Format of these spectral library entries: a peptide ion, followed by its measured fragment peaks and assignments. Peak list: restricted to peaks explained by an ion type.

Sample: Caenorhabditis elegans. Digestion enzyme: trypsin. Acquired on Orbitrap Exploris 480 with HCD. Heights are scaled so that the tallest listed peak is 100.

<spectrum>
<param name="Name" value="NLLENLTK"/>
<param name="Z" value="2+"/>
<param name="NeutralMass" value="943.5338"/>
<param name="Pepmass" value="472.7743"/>
<mz>200.138 717.409 604.327 228.133 129.102 147.112 248.159 357.174 475.287 586.311 130.085 830.504 187.144 361.242 470.259 442.265 464.260 215.138 341.220 197.128 699.403</mz>
<i>100.0 68.2 30.6 26.7 21.2 13.2 11.6 11.1 10.7 8.9 8.9 7.6 5.9 5.2 5.2 5.1 4.9 4.7 3.9 3.8 3.5</i>
<assignment>"a_2+" "y_6+" "y_5+" "b_2+" "y_1-H2O+" "y_1+" "y_2+" "int(LEN)" "y_4+" "y_5-H2O+" "y_1-NH3+" "y_7+" "int(LT-CO)" "y_3+" "b_4+" "a_4+" "precursor-NH3++" "int(LT)" "b_3+" "int(LT-H2O)" "y_6-H2O+"</assignment>
</spectrum>
Assignment confidence: secure, 99%

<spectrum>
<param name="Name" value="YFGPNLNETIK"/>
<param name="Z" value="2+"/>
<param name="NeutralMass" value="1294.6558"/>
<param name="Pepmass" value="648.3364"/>
<mz>136.075 985.526 283.143 120.080 464.756 928.507 311.137 604.326 831.458 493.265 147.112 717.409 127.085 129.101 1132.578 456.241 130.085 361.240 260.194 566.798 212.101 155.081 269.122 368.156 968.500 967.517 484.754 382.206 228.130 587.296 490.281</mz>
<i>100.0 95.8 92.3 40.9 33.4 22.7 18.6 18.5 18.2 16.8 15.0 13.0 9.7 9.7 9.5 8.1 7.2 6.7 6.4 6.1 6.0 5.9 5.0 5.0 4.9 4.3 4.2 3.8 3.5 2.9 2.8</i>
<assignment>"Imm-Y" "y_9+" "a_2+" "Imm-F" "y_8++" "y_8+" "b_2+" "y_5+" "y_7+" "y_9++" "y_1+" "y_6+" "int(GP-CO)" "y_1-H2O+" "y_10+" "y_8-NH3++" "y_1-NH3+" "y_3+" "y_2+" "y_10++" "int(PN)" "int(GP)" "int(GPN)" "b_3+" "y_9-NH3+" "y_9-H2O+" "y_9-NH3++" "int(GPNL)" "int(NL)" "y_5-NH3+" "y_4+"</assignment>
</spectrum>
Assignment confidence: secure, 99%